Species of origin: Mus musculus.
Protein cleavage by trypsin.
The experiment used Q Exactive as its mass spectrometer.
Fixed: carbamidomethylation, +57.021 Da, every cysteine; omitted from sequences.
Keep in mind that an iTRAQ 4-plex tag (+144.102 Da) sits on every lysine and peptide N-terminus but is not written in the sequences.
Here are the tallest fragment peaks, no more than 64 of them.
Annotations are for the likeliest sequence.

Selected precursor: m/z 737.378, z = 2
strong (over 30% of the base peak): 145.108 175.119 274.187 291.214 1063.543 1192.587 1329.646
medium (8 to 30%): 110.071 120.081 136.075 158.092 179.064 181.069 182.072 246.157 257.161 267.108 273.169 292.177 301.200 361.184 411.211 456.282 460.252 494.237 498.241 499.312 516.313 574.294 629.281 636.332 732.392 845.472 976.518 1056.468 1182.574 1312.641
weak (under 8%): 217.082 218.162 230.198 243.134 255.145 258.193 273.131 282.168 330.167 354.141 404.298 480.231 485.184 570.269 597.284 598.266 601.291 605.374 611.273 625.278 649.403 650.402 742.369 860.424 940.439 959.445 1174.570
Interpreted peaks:
* 175.119 = y1
* 145.108 = tag ion
* 274.187 = y2
* 1192.587 = y10
* 1063.543 = y9
* 110.071 = imm H
* 516.313 = y4
* 732.392 = y6
* 158.092 = y1-NH3
* 845.472 = y7
* 629.281 = b4
* 498.241 = b3
* 976.518 = y8
* 411.211 = b2
* 257.161 = y2-NH3
* 611.273 = b4-H2O
* 282.168 = b1
* 330.167 = int ISE
* 480.231 = b3-H2O
* 601.291 = a4
* 742.369 = b5
* 1174.570 = y10-H2O
* 940.439 = b7-H2O
Possible identities:
- HESMISELEVR	99%
Monoisotopic mass: 1472.7415 Da; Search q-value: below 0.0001; Observed mass: 1472.741 Da; Order not fixed by the main ion series: S6-E7, L8-E9